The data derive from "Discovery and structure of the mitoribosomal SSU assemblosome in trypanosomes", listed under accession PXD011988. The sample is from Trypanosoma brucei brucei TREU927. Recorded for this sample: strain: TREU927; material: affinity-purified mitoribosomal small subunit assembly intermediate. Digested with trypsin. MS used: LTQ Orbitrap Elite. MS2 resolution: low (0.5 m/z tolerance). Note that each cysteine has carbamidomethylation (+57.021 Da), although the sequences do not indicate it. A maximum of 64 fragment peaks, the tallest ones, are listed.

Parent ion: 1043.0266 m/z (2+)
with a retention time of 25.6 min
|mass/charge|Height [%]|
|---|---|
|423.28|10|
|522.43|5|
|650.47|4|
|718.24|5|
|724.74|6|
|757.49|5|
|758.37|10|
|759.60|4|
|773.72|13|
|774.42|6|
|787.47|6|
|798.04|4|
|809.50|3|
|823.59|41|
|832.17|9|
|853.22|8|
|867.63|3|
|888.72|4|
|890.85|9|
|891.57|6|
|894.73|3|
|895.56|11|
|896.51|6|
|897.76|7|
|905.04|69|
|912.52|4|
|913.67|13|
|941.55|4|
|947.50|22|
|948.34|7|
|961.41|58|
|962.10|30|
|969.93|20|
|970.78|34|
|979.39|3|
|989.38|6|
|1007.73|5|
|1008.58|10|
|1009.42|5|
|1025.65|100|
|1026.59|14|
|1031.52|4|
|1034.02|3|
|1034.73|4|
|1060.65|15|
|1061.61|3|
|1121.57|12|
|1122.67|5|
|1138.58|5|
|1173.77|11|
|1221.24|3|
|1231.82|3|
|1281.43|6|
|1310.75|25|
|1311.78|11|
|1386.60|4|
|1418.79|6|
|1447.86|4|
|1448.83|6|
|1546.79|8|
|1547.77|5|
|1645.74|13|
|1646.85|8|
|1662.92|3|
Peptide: QYAQFHHLLCHQVYLK, almost certain, 99%
Mods: only the fixed ones | Elemental formula: C97H141N27O23S | Precursor mass error: -1.3 ppm | Bonds covered: 12 of 15 | Source protein: Rhodanese domain-containing protein (Tb06.30P15.560, Q586G5) | Organism: Trypanosoma brucei | Neutral mass: 2084.039 Da
Fragment assignments: b(8) at 1025.65; y(10) at 1310.75; y(7) at 947.50; y(8) at 1060.65; b(8) isotope at 1026.59; b(14) 2+ at 913.67; b(13)-NH3 at 1645.74; b(9)-NH3 at 1121.57; y(9) at 1173.77; b(7)-NH3 at 895.56; y(10) isotope at 1311.78; b(6)-NH3 at 758.37; b(8)-NH3 at 1008.58; y(3) at 423.28; b(13) 2+ at 832.17; b(12)-NH3 at 1546.79; b(13)-NH3 isotope at 1646.85; y(7) isotope at 948.34; y(14) 2+ at 897.76; b(7)-NH3 isotope at 896.51; y(6) at 787.47; b(11)-NH3 at 1418.79; b(9)-NH3 isotope at 1122.67; y(4) at 522.43; b(6)-H2O at 757.49; b(9) at 1138.58; b(8)-NH3 isotope at 1009.42; b(12)-NH3 isotope at 1547.77; y(12) 2+ at 798.04; y(5) at 650.47; y(11) at 1447.86; b(7) at 912.52; b(13) at 1662.92; y(8) isotope at 1061.61